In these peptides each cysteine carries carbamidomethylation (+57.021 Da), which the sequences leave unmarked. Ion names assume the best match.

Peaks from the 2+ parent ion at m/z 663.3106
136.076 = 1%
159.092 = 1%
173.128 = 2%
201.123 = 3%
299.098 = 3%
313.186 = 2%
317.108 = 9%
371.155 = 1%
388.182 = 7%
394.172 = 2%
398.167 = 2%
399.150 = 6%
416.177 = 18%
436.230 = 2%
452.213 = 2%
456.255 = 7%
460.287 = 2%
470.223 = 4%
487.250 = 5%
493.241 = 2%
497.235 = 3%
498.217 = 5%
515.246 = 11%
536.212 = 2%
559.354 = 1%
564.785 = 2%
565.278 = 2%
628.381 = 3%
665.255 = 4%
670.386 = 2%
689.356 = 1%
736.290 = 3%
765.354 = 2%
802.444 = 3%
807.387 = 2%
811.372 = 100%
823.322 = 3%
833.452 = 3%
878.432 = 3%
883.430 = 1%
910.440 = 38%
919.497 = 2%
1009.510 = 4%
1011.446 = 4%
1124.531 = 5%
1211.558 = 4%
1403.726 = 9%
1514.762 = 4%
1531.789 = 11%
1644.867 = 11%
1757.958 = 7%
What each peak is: 136.08 is imm. Y | 299.10 is b3-18 | 317.11 is b3 | 388.18 is a4 | 398.17 is b4-18 | 399.15 is b4-17 | 416.18 is b4 | 436.23 is y3 | 487.25 is a5 | 497.24 is b5-18 | 498.22 is b5-17 | 515.25 is b5 | 811.37 is y6 | 910.44 is y7 | 1009.51 is y8 | 1124.53 is y9 | 1211.56 is y10
Top hit: NSN(deam)VVPYDFNR [0.98]
Modifications: deamidation on N3 | Formula: C58H84N16O20 | Theoretical neutral mass: 1324.6048 Da | Error: +1.4 ppm | Backbone bonds with an ion: 6 of 10 | Order not shown by the fragments: P6-D8, F9-R11

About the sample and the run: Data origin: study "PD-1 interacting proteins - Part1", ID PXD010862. Sampled organism(s): Mus musculus. The protease used was trypsin. Mass spectrometer used: Orbitrap Fusion Lumos. Charge deconvolution was applied to those fragments whose charge was readable.